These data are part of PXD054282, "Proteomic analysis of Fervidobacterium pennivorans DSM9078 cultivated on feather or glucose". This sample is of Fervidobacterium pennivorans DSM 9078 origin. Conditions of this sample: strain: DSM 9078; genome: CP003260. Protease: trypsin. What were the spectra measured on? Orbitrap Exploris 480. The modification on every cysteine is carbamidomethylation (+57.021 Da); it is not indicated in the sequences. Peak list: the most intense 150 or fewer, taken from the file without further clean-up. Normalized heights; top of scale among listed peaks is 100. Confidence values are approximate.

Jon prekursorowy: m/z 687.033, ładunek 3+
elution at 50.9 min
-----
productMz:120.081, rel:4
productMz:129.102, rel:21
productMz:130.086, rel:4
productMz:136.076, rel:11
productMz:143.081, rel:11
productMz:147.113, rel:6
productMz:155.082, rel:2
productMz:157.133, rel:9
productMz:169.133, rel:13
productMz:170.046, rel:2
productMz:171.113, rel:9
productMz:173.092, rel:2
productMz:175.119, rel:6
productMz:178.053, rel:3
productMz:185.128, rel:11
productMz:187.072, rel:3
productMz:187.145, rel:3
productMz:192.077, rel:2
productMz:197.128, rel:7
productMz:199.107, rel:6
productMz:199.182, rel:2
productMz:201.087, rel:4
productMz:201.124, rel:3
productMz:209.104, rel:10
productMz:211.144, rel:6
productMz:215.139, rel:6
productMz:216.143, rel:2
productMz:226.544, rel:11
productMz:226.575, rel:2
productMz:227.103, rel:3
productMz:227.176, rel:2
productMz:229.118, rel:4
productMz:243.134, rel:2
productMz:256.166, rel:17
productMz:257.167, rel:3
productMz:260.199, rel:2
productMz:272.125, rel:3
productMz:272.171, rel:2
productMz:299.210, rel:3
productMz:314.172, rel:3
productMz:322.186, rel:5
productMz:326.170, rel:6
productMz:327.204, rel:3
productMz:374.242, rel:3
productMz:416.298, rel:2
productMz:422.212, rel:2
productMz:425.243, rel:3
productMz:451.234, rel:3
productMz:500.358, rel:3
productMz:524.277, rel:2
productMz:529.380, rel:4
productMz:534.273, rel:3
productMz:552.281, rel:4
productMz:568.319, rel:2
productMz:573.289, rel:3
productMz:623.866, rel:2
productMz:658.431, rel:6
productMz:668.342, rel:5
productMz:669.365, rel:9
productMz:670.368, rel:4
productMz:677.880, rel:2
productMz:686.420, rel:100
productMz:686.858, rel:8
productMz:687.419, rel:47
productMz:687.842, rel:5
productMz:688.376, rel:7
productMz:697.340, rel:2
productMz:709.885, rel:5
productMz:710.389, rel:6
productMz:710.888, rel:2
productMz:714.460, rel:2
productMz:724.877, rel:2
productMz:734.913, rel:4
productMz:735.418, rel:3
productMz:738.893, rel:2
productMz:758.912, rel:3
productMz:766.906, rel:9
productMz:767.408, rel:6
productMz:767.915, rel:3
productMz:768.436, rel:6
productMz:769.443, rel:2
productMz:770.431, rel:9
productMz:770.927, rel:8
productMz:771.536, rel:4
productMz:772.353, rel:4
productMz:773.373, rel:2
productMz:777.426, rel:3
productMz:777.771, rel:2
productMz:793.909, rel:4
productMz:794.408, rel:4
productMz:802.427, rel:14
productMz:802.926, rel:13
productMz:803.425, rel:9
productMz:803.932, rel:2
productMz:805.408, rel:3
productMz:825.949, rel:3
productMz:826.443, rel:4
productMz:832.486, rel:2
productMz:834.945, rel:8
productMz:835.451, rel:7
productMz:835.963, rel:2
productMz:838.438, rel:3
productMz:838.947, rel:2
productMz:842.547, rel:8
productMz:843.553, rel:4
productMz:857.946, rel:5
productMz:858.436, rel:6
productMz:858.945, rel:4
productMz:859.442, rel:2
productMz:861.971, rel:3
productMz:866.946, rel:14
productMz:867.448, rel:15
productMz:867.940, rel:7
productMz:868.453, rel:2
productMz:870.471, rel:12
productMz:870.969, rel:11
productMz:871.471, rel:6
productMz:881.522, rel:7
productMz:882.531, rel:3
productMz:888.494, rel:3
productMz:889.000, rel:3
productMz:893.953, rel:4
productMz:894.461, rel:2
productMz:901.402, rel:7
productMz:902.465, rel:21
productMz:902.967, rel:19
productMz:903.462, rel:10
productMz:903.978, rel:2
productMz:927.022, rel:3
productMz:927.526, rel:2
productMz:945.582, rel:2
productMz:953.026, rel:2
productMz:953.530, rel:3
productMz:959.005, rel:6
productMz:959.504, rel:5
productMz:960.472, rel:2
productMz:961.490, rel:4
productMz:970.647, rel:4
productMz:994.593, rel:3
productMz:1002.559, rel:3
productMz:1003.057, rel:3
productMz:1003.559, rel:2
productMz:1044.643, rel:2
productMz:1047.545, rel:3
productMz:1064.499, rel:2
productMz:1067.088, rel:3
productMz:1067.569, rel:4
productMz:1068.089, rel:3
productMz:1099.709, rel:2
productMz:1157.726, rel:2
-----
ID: AALAEANGDM[+15.9949]EKAIEILRK (0.99)
Modifications: oxidation on M10
Matched intensity: 41%
From protein: Elongation factor Ts (tsf, H9UB54)
Observed mass: 2058.077 Da
Order taken from the database: G8-D9, M10-E11, A13-I14, L17-R18
Matched peaks:
ion	m/z
y_1 +K	147.113
y_3 +LR	416.298
y_4 +I	529.380
y_5 +E	658.431
y_7 +AI	842.547
y_8 +K	970.647
y_10(2+) +M[+15.9949]E	623.866
y_12(2+) +GD	709.885
y_13(2+) +N	766.906
y_14(2+) +A	802.427
y_15(2+) +E	866.946
y_16(2+) +A	902.465
y_17(2+) +L	959.005
b_2 +AA	143.081
b_3 +L	256.166
b_4 +A	327.204
y_1-H2O	129.102
y_1-NH3	130.086
y_13-CH4SO(2+)	734.913
y_14-CH4SO(2+)	770.431
y_14-NH3(2+)	793.909
y_15-CH4SO(2+)	834.945
y_15-H2O(2+)	857.946
y_15-NH3(2+)	858.436
y_16-CH4SO(2+)	870.471
y_16-NH3(2+)	893.953
a_4	299.210
internal AEA	272.125
internal LAE	314.172
b_3 13C	257.167
y_12(2+) 13C	710.389
y_12(2+) 13C2	710.888
y_13-CH4SO(2+) 13C	735.418
y_13(2+) 13C	767.408
y_13(2+) 13C2	767.915
y_14-CH4SO(2+) 13C	770.927
y_14-NH3(2+) 13C	794.408
y_14(2+) 13C	802.926
y_14(2+) 13C2	803.425
y_14(2+) 13C3	803.932
y_15-CH4SO(2+) 13C	835.451
y_7 13C	843.553
y_15-NH3(2+) 13C	858.945
y_15-NH3(2+) 13C2	859.442
y_15(2+) 13C	867.448
y_16-CH4SO(2+) 13C	870.969
y_16-CH4SO(2+) 13C2	871.471
y_16-NH3(2+) 13C	894.461
y_16(2+) 13C	902.967
y_16(2+) 13C2	903.462
y_17(2+) 13C	959.504